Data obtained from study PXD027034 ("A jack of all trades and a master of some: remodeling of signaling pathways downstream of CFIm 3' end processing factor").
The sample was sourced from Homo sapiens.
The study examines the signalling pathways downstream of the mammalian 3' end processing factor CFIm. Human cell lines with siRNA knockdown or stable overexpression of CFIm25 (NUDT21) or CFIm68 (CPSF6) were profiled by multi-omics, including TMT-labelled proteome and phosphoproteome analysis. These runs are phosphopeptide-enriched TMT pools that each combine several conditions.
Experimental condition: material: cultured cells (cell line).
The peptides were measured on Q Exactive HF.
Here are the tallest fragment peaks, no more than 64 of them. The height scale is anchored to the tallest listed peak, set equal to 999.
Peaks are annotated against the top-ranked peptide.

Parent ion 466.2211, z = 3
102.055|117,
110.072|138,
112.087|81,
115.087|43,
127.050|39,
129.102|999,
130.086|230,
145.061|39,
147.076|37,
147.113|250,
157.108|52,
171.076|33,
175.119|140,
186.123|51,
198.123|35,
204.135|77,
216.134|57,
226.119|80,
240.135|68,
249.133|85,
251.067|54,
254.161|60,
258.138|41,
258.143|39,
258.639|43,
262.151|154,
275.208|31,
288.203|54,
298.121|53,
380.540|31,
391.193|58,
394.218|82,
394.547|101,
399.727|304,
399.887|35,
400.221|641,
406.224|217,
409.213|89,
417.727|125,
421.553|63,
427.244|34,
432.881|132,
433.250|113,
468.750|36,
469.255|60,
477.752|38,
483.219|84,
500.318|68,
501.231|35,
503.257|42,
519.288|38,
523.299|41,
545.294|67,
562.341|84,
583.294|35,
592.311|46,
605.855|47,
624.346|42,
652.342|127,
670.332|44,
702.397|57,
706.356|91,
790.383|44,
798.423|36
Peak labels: no assignments
Proposed peptide: unidentified
Neutral mass: 1395.641 Da